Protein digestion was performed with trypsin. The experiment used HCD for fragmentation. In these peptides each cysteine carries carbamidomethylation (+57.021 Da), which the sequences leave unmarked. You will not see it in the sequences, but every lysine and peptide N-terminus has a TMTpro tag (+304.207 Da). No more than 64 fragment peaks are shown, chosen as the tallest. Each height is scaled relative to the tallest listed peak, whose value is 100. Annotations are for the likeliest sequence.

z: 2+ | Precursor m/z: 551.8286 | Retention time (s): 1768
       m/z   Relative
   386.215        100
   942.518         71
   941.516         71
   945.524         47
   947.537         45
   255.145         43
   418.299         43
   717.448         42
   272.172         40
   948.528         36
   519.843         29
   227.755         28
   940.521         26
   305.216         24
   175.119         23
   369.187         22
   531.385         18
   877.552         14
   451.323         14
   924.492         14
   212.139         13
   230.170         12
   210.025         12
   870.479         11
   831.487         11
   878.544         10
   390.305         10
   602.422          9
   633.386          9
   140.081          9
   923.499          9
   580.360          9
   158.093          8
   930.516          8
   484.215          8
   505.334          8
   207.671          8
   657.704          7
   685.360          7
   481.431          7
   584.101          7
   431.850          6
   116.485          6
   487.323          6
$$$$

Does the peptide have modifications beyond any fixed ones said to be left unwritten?
No.

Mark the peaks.
- 175.119: y1 +R
- 272.172: y2 +P
- 386.215: y3 +N
- 685.360: y6 +LAD
- 418.299: b1 +I
- 531.385: b2 +L
- 602.422: b3 +A
- 717.448: b4 +D
- 831.487: b5 +N
- 158.093: y1-NH3
- 255.145: y2-NH3
- 369.187: y3-NH3
- 484.215: y4-NH3
- 390.305: a1
- 305.216: tag ion

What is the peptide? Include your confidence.
ILADNPR
Est. probability: 99%

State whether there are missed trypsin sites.
The peptide contains none.

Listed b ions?
b1, b2, b3, b4 and b5.

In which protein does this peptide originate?
Enoyl-CoA delta isomerase 1, mitochondrial (ECI1, P42126), residues 165 to 171.

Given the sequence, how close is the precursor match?
We calculate m/z 551.8306, so the error is -3.7 ppm.